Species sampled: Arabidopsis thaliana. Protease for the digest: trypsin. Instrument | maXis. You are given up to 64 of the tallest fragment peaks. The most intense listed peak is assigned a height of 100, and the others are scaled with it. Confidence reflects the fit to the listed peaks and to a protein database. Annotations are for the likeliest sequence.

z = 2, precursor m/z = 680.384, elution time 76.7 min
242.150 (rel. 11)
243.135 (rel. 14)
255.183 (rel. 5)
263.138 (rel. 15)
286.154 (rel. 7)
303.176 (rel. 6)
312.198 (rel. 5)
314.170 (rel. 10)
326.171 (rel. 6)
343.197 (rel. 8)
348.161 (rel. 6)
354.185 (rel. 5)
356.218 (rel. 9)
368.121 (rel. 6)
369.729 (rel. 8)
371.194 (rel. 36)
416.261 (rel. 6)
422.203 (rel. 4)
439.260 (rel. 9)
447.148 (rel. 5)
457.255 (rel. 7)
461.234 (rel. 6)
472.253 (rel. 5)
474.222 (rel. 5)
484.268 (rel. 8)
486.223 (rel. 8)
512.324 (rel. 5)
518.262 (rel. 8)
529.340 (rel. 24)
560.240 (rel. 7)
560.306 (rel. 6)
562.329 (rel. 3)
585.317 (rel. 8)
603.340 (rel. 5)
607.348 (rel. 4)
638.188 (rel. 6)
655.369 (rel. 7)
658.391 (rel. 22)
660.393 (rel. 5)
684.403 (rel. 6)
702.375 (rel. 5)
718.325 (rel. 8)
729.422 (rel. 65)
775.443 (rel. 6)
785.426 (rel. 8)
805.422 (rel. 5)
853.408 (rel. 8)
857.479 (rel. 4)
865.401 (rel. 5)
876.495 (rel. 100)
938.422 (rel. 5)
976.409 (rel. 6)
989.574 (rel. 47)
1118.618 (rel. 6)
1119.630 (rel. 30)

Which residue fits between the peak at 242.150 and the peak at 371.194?
Here the gap is 129.044, a match for glutamate (E) with its residue mass of 129.043.

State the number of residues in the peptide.
The peptide has 12 residues.

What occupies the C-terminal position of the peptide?
R = arginine.

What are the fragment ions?
242.15 → b3
243.14 → int(LE)
286.15 → y2-NH3
303.18 → y2
314.17 → int(ALE)
343.20 → a4
356.22 → y6-H2O(2+)
371.19 → b4
416.26 → y3
484.27 → b5
512.32 → y4-NH3
529.34 → y4
607.35 → y10-H2O(2+)
658.39 → y5
702.38 → b7
729.42 → y6
876.50 → y7
989.57 → y8
1118.62 → y9

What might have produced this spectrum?
* GALELFAELLQR	secure